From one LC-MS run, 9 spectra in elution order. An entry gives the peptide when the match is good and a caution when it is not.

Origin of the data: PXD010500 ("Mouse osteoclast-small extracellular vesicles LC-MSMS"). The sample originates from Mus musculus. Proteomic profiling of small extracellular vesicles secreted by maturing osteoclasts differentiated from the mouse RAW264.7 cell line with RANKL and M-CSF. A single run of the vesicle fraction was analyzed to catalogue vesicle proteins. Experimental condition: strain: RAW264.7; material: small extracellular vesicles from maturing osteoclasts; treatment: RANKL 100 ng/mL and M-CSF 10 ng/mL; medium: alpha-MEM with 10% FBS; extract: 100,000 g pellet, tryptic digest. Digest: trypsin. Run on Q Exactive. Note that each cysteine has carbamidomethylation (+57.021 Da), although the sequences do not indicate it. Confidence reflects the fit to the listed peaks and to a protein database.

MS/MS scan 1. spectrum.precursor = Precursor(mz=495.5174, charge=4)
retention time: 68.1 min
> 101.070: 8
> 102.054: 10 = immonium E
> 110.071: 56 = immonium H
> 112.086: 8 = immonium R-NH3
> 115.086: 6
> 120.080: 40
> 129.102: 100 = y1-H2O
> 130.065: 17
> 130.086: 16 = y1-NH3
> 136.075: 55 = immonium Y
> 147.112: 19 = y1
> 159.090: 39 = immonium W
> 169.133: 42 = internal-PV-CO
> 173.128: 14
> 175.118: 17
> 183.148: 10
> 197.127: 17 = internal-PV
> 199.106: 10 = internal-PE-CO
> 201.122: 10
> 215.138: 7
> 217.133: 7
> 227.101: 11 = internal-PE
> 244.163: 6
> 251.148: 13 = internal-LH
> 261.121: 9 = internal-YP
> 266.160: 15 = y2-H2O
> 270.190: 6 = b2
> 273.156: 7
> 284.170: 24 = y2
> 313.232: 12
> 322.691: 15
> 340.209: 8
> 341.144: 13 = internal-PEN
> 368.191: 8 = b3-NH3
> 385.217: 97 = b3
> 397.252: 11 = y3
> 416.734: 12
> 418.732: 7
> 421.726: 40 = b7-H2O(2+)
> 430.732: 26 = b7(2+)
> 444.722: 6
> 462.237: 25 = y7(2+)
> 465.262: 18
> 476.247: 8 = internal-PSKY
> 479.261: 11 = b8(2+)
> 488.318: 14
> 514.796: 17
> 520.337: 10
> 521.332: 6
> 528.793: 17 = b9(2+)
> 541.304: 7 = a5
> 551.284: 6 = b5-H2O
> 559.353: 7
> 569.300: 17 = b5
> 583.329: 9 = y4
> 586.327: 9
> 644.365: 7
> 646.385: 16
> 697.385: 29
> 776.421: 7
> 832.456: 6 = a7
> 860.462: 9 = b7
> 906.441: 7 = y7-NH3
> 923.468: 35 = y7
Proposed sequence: RLDPSKYPVPENWLHK
Confidence in the match: 99%
Modified residues: none | Chemical formula: C92H139N25O24 | Error: -1.0 ppm

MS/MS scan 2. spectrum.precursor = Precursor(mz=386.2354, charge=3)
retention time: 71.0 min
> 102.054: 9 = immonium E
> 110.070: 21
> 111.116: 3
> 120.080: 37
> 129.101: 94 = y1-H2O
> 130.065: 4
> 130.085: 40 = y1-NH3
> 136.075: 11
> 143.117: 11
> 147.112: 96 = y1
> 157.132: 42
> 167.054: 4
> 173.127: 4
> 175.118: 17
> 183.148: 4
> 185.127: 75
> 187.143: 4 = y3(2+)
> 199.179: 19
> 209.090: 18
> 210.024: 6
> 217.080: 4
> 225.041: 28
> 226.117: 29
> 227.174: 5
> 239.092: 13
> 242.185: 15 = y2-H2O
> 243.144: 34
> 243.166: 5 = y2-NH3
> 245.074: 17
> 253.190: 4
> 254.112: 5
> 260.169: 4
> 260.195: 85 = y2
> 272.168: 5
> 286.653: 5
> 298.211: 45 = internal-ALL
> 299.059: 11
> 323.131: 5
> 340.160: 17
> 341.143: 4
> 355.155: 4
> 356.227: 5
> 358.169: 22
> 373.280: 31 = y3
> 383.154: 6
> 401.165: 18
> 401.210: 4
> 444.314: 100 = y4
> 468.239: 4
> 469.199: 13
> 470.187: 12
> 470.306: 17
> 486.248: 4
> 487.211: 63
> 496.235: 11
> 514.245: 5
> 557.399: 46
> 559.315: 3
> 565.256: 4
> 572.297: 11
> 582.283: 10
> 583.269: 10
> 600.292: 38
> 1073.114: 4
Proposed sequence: KVSPTEAALLK
Confidence in the match: 75%
Alternative assignments: NLKEAEVLLK - 10%

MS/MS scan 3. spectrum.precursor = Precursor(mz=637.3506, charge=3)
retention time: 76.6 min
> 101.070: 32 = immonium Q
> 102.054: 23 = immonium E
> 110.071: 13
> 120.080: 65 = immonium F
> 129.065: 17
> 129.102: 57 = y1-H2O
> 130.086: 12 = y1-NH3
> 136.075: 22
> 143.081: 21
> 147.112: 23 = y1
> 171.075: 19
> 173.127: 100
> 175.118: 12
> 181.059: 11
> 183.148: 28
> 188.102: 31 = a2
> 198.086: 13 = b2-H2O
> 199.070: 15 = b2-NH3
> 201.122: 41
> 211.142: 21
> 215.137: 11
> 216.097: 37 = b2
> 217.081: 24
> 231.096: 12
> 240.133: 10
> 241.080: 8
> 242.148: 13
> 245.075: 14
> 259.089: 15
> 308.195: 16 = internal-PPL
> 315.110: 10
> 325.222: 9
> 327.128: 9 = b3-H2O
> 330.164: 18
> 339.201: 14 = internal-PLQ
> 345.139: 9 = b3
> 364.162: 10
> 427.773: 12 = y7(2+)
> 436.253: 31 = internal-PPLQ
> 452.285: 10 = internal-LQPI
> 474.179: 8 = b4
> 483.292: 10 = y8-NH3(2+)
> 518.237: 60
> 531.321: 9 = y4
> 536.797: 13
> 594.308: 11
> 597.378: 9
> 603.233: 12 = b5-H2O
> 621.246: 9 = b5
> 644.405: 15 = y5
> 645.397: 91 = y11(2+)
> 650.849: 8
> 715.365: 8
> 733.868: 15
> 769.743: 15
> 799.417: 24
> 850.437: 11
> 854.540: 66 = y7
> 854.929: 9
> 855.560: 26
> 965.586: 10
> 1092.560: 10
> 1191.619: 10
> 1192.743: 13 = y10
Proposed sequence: NTEEFPPLQPILQQKK
Confidence in the match: 99%
Modified residues: none | Chemical formula: C87H140N22O26 | Error: -0.5 ppm

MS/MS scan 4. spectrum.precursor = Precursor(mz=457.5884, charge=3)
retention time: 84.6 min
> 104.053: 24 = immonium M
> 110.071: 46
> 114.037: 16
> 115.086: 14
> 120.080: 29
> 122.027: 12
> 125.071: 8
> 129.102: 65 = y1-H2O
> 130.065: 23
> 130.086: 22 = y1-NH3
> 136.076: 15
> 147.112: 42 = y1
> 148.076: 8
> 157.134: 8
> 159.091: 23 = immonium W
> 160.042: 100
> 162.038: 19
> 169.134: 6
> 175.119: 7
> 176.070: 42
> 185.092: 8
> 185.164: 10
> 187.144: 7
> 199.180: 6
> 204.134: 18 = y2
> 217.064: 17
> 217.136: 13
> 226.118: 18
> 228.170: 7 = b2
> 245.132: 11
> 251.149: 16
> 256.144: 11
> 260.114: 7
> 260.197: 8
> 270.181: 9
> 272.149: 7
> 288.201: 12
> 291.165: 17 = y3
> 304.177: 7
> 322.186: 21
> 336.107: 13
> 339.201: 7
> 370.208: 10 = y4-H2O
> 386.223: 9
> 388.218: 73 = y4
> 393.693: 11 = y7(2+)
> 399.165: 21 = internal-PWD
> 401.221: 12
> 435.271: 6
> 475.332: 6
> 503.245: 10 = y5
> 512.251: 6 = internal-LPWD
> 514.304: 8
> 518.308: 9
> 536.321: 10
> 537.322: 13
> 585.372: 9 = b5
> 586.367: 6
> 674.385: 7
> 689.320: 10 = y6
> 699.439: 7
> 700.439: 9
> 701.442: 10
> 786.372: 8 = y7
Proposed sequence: VKIMLPWDPSGK
Confidence in the match: 99%
Modified residues: none | Chemical formula: C64H103N15O16S | Error: +0.4 ppm

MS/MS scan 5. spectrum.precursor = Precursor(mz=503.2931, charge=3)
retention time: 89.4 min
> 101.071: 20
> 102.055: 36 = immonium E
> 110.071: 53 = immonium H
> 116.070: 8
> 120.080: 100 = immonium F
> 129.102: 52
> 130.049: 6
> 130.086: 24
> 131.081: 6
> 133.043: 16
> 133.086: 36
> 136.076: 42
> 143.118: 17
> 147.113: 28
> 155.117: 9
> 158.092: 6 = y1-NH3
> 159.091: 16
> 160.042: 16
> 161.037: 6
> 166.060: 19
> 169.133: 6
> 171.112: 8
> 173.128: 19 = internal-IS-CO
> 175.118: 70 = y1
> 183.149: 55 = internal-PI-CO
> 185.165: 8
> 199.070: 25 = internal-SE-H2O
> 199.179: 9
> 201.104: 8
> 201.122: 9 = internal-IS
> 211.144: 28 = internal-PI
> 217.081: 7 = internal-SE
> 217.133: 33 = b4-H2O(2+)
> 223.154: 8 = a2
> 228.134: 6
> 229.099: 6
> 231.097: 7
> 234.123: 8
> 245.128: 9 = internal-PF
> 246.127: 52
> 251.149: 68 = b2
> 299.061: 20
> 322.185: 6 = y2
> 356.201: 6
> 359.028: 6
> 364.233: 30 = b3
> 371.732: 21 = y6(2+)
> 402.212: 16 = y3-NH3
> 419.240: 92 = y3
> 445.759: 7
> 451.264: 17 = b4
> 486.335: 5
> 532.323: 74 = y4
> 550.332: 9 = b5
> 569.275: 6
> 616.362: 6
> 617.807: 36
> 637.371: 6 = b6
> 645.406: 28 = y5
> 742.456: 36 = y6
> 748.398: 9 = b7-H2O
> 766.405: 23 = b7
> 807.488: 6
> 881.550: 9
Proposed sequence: IHISVSEPIIPFR
Confidence in the match: 99%
Modified residues: none | Chemical formula: C71H114N18O18 | Error: +1.1 ppm

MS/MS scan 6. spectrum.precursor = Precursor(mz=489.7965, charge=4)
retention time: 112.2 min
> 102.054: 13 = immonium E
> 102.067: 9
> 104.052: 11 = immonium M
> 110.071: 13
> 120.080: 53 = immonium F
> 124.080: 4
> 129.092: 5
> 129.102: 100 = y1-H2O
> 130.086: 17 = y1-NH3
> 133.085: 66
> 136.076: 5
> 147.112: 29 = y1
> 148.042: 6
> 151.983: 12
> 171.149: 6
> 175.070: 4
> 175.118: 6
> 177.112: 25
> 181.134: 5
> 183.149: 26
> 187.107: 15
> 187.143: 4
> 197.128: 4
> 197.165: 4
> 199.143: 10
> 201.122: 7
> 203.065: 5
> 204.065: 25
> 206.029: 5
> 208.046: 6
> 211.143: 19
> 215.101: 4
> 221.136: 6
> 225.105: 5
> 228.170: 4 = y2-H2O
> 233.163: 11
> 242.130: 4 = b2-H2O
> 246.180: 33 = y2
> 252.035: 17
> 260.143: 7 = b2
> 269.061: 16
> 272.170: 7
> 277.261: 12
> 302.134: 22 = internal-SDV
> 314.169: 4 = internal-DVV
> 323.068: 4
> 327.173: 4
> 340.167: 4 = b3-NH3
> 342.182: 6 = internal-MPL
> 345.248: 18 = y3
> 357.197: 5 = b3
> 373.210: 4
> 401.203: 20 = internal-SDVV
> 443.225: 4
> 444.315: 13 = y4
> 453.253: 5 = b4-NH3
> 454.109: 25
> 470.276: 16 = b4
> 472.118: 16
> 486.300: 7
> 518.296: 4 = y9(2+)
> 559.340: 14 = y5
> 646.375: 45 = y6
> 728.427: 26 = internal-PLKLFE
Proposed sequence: KMPLPLKLFEISDVVVK
Confidence in the match: 99%
Modified residues: none | Chemical formula: C93H158N20O23S | Error: +2.0 ppm

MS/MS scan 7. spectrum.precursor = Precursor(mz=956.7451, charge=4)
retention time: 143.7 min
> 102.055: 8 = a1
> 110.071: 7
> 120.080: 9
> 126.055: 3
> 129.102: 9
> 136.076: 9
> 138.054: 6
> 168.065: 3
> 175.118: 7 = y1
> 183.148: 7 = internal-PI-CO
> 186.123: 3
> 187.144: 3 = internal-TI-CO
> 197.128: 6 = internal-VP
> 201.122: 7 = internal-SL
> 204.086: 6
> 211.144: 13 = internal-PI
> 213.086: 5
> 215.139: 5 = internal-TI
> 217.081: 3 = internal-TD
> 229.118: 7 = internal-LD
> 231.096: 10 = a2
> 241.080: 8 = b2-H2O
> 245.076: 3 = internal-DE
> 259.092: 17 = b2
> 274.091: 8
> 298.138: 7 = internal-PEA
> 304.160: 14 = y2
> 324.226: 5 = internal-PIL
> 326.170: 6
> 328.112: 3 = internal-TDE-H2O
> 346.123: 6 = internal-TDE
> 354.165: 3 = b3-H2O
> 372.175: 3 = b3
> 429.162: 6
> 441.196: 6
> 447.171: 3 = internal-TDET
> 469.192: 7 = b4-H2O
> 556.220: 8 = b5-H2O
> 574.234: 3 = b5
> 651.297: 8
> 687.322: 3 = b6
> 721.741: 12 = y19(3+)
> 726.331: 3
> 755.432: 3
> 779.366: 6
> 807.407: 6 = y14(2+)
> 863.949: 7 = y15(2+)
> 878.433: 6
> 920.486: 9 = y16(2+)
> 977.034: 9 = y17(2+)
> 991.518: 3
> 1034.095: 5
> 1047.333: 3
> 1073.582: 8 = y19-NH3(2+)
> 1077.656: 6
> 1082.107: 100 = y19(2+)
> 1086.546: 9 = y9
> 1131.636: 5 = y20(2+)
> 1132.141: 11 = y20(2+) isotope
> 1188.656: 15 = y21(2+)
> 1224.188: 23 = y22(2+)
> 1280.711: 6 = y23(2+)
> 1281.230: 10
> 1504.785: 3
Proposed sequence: EELDSLMTDETIANVPILILGNKIDRPEAISEER
Confidence in the match: 90%
Modified residues: none | Chemical formula: C164H275N43O59S | Error: -1.3 ppm

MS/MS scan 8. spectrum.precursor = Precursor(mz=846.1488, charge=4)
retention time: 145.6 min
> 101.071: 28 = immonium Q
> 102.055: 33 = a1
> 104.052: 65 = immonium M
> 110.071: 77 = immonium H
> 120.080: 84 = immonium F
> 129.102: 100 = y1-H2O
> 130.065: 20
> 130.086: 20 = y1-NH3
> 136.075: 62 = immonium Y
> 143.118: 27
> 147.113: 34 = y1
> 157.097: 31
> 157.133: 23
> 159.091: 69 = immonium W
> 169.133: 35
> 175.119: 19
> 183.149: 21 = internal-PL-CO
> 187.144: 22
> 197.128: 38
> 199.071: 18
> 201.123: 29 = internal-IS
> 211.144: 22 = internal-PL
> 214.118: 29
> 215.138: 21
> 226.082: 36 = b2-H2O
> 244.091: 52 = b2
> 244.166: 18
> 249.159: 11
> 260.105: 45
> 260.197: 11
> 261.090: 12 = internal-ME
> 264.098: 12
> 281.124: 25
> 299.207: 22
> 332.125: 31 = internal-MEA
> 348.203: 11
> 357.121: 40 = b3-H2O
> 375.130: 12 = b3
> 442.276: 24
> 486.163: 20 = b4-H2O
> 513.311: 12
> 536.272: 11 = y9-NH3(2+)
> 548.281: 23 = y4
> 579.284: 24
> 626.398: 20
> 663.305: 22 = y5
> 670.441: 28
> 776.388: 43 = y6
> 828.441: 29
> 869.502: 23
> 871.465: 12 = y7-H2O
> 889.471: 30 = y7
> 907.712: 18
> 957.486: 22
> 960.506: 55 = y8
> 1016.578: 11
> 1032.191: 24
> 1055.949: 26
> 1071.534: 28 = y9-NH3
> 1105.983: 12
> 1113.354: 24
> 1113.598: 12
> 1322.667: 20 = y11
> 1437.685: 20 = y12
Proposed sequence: ENMEAISPLKNGMVEDWDSFQAILDHTYK
Confidence in the match: 90%
Modified residues: none | Chemical formula: C149H225N37O49S2 | Error: -1.0 ppm

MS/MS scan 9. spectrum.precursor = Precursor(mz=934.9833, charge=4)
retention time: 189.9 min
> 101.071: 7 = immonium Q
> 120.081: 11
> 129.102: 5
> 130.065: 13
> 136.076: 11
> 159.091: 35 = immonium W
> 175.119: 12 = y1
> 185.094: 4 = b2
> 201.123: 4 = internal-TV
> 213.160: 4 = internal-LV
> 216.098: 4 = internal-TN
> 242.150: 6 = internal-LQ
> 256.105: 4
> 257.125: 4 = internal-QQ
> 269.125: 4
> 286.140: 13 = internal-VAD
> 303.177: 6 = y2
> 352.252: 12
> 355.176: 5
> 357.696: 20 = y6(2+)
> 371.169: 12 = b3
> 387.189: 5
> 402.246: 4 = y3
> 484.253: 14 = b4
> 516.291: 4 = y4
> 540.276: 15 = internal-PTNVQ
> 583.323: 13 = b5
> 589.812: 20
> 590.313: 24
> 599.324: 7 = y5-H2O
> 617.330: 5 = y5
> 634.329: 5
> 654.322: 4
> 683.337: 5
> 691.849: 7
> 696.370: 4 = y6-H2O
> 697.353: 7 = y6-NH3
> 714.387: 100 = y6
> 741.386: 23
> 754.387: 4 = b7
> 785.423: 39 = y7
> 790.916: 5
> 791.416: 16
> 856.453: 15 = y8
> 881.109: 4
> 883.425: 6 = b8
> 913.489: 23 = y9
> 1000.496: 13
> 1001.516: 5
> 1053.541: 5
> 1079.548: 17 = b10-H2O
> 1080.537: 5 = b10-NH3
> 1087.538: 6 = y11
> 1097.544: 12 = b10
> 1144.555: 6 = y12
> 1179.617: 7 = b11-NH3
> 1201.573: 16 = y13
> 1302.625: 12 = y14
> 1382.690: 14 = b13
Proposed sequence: SPWLVGNELTVADVVLWSVLQQTGGSSGAAPTNVQR
Confidence in the match: 99%
Modified residues: none | Chemical formula: C165H262N46O53 | Error: -4.8 ppm